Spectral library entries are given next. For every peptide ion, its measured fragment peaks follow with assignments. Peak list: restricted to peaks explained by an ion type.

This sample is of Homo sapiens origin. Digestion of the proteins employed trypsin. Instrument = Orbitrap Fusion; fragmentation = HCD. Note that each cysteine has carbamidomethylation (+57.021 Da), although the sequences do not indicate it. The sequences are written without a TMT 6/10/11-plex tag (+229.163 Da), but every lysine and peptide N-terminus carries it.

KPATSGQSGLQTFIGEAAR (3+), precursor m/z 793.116
Masse 175.119, Int. 25 (y1) | Masse 230.170, Int. 34 (whole tag) | Masse 294.217, Int. 39 (b1++) | Masse 317.193, Int. 27 (y3) | Masse 378.262, Int. 16 (b3++) | Masse 428.786, Int. 15 (b4++) | Masse 472.302, Int. 17 (b5++) | Masse 500.814, Int. 23 (b6++) |
Masse 503.258, Int. 52 (y5) | Masse 564.842, Int. 70 (b7++) | Masse 587.429, Int. 58 (b1) | Masse 608.359, Int. 52 (b8++) | Masse 616.341, Int. 49 (y6) | Masse 636.870, Int. 100 (b9++) | Masse 693.412, Int. 71 (b10++) | Masse 757.441, Int. 68 (b11++) |
Masse 763.411, Int. 46 (y7) | Masse 787.111, Int. 37 (prec-H2O+++) | Masse 787.442, Int. 99 (prec-NH3+++) | Masse 798.959, Int. 28 (b12-H2O++) | Masse 807.963, Int. 28 (b12++) | Masse 864.458, Int. 96 (y8) | Masse 872.494, Int. 15 (b13-H2O++) | Masse 881.501, Int. 21 (b13++) |
Masse 938.044, Int. 10 (b14++) | Masse 943.600, Int. 10 (b5) | Masse 975.491, Int. 20 (y9-NH3) | Masse 992.517, Int. 81 (y9) | Masse 1000.620, Int. 11 (b6) | Masse 1105.605, Int. 24 (y10) | Masse 1128.675, Int. 18 (b7) | Masse 1162.620, Int. 47 (y11) |
Masse 1249.652, Int. 55 (y12) | Masse 1272.731, Int. 10 (b9) | Masse 1385.817, Int. 14 (b10) | Masse 1434.738, Int. 10 (y14) | Masse 1435.739, Int. 13 (y14 iso1) | Masse 1521.766, Int. 10 (y15) | Masse 1790.900, Int. 30 (y18)
Confidence in the match: very strong